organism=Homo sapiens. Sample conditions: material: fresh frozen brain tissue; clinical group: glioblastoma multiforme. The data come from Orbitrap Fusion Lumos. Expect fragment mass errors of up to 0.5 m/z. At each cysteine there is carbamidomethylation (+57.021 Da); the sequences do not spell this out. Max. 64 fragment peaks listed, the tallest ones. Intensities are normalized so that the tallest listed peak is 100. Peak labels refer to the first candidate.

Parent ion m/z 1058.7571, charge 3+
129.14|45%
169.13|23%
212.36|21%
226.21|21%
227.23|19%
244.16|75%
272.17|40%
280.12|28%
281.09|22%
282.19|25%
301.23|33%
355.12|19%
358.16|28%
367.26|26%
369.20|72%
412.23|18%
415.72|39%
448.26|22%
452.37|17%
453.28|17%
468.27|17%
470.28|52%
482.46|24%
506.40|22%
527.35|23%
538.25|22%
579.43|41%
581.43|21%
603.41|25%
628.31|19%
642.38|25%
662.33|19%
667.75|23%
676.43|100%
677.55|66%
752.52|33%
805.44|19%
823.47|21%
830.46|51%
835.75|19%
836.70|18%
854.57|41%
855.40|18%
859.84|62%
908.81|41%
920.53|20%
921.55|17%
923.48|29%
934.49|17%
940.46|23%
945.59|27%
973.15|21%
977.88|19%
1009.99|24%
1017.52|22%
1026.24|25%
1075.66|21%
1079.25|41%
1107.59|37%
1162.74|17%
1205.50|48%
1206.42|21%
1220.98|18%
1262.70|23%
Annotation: nothing assigned
First choice: unknown